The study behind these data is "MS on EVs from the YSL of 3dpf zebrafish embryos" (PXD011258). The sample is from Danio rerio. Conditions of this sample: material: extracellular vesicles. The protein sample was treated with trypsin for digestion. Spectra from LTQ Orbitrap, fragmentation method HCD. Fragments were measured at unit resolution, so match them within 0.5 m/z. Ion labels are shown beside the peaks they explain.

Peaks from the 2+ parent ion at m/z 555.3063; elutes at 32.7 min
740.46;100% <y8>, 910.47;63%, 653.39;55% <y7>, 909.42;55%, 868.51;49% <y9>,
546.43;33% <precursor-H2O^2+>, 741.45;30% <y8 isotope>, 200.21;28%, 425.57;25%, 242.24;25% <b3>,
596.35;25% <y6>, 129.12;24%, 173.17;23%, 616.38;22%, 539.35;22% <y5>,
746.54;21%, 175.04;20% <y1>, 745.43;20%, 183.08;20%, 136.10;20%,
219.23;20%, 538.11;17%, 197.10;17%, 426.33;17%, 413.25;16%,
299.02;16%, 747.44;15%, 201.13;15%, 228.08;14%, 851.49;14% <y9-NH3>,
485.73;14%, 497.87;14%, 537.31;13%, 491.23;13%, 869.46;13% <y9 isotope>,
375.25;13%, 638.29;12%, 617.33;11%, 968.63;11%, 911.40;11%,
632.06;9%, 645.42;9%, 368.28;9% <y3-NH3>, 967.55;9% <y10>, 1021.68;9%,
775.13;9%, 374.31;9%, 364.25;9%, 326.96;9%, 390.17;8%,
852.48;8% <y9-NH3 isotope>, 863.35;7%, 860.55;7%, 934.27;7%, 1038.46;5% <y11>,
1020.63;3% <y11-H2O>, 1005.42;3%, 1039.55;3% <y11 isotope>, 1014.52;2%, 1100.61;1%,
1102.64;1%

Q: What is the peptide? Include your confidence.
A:
1. AAVQSGGPGPLR (prob. 99%)

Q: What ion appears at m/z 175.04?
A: The signal at m/z 175.04 is annotated y1: the last residue (R), charge 1+.

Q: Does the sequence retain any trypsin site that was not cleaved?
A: No missed cleavages.

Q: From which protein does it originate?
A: Zona pellucida sperm-binding protein 3 isoform X1 (LOC137489883, A0AC58JMW9), residues 207 to 218.

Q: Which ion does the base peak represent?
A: Ion y8 is the peak at m/z 740.46: the last 8 residues (SGGPGPLR), charge 1+.